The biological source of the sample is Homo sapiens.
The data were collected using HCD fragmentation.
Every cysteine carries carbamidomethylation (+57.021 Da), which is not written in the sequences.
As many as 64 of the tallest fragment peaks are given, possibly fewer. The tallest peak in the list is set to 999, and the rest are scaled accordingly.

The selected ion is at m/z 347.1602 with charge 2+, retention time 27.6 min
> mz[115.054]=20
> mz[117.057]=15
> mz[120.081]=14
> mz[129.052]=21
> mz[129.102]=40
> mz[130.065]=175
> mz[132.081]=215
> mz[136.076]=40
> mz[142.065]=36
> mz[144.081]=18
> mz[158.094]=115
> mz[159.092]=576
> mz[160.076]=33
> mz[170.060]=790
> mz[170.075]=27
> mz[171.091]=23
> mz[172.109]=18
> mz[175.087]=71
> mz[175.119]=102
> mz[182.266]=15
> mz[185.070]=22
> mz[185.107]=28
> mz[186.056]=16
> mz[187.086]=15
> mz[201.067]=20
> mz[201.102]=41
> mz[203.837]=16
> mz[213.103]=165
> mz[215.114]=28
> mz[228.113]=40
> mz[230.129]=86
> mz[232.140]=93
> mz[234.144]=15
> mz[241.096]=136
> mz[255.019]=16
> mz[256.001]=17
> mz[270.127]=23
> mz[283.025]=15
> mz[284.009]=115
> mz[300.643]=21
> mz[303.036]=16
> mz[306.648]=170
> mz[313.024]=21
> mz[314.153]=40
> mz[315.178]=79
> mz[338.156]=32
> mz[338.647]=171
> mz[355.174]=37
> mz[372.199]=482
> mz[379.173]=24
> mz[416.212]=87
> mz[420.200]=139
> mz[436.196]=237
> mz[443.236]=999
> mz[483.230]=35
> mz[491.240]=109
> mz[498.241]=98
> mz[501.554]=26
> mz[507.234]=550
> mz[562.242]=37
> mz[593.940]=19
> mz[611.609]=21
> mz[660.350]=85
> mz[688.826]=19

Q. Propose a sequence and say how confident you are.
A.
1. WAGM[Oxidation]GR [99%]

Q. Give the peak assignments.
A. 158.094 y1-NH3 | 159.092 imm. W | 175.119 y1 | 215.114 y2-NH3 | 230.129 a2 | 232.140 y2 | 315.178 y3-CH4SO | 338.156 p-H2O++ | 338.647 p-NH3++ | 372.199 y4-CH4SO | 379.173 y3 | 436.196 y4 | 443.236 y5-CH4SO | 507.234 y5

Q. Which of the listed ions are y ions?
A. y1, y2, y3, y4 and y5.

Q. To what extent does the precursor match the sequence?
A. A theoretical m/z of 347.1605 puts the error at -0.8 ppm.